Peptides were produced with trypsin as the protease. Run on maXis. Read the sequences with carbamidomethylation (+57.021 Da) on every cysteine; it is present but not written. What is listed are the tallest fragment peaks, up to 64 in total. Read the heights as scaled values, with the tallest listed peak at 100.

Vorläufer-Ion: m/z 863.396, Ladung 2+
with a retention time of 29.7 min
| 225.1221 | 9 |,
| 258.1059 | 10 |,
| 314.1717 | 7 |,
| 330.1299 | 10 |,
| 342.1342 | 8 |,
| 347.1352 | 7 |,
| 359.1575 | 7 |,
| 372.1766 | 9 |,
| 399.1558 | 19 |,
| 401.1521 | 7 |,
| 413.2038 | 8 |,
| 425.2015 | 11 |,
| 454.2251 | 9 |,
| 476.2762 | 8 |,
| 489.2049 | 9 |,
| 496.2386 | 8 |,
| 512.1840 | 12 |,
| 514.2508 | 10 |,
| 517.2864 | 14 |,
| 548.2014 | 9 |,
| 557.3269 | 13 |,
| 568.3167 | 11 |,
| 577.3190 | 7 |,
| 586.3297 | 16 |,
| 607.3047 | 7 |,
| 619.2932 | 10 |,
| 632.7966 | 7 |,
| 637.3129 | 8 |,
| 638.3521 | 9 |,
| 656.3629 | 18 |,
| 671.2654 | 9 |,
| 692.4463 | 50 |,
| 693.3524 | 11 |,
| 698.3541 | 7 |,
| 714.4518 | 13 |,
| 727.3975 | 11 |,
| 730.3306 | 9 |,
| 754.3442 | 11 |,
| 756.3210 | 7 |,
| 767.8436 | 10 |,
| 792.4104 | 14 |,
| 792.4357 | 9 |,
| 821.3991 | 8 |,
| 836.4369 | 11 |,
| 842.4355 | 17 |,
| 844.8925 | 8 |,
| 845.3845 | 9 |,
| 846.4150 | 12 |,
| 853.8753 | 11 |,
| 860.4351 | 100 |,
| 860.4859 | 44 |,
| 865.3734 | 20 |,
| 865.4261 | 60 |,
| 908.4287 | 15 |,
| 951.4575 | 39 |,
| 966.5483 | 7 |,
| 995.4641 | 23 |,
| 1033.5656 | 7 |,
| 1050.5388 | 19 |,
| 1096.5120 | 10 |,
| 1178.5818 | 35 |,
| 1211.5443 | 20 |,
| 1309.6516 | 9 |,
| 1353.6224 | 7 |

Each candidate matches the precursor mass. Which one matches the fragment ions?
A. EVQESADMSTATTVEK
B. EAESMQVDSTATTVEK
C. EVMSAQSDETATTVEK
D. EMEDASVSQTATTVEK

Selected: B, EAESMQVDSTATTVEK.

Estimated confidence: confident, 98%
Annotation: b3 at 330.1299; b4-H2O at 399.1558; y4 at 476.2762; b5 at 548.2014; y5 at 577.3190; y14-H2O²⁺ at 754.3442; y8 at 836.4369; y9 at 951.4575; y10 at 1050.5388; y11 at 1178.5818; y12 at 1309.6516